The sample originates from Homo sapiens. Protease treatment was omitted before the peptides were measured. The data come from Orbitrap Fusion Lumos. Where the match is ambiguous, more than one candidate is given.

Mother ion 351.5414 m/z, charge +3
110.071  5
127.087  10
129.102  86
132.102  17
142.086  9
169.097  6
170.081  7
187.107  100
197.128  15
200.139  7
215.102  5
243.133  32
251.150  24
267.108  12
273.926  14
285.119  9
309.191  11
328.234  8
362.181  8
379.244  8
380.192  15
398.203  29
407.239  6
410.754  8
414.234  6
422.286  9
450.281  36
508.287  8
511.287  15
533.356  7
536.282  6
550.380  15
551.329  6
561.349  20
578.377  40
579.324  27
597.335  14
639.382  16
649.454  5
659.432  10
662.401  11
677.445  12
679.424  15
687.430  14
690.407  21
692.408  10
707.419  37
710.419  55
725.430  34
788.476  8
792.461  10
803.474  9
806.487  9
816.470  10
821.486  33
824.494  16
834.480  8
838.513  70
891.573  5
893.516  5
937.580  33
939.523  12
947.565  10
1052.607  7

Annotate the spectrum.
132.102  y1
398.203  y3
511.287  y4
639.382  y5
710.419  y6
838.513  y7
937.580  y8
215.102  b2
414.234  b4
243.133  y2-H2O
380.192  y3-H2O
692.408  y6-H2O
821.486  y7-NH3
410.754  y7-H2O^2
187.107  a2
1052.607  parent
200.139  internal-KA
251.150  internal-LH
267.108  internal-HE
328.234  internal-KAK
379.244  internal-KLH
450.281  internal-AKLH
508.287  internal-KLHE
110.071  imm. H

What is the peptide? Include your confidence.
DVKAKLHEL
Conf.: 0.99

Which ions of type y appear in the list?
y1, y3, y4, y5, y6, y7 and y8.

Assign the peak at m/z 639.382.
That peak, m/z 639.382, is y5: the last 5 residues (KLHEL), charge 1+.

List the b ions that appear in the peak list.
b2 and b4.

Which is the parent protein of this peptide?
Spectrin alpha chain, non-erythrocytic 1 (SPTAN1, Q13813), residues 860 to 868.